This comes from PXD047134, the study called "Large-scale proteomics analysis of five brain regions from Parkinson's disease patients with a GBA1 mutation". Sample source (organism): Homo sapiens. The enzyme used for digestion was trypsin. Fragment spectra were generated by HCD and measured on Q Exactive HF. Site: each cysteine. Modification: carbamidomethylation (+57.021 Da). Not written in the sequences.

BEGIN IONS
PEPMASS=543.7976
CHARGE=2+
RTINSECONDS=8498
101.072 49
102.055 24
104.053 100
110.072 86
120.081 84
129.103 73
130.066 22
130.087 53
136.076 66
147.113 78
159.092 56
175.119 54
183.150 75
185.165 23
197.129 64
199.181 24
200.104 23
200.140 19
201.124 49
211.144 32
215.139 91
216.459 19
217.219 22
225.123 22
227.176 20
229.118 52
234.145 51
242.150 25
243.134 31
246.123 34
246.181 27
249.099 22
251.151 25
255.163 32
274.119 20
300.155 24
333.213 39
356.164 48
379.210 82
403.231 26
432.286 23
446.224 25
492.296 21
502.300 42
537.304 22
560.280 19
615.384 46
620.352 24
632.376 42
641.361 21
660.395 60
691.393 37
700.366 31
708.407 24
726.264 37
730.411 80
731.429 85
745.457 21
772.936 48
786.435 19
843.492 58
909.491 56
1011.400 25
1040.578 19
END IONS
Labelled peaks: y1 147.113, y2 234.145, y3 333.213, y4 432.286, y6 660.395, y7 731.429, b2 225.123, b3 356.164, y1-H2O 129.103, y1-NH3 130.087, a2 197.129, internal ADL 300.155, Imm-Q 101.072, Imm-M 104.053
Peptide: (pyro)-QLMADLVVSK [0.99]
Modified residues: cyclisation to pyroglutamate on the N-terminus
Formula: C48H83N11O15S
Calculated mass: 1085.5791 Da
Mass error: +1.4 ppm
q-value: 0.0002
Source protein: Synapsin-3 (SYN3, O14994)
Protein positions: 383-392
Species: Homo sapiens
Neutral mass: 1085.581 Da
Stretches of unproven order: Q1-L2, D5-L6
Probable co-eluting peptide: LQHIQAPLSWELVRPHIYGYAVK [z=5] - b2 242.150, y2 246.181, b3 379.210, b4 492.296, y5 537.304, b5 620.352, b6 691.393, y6 700.366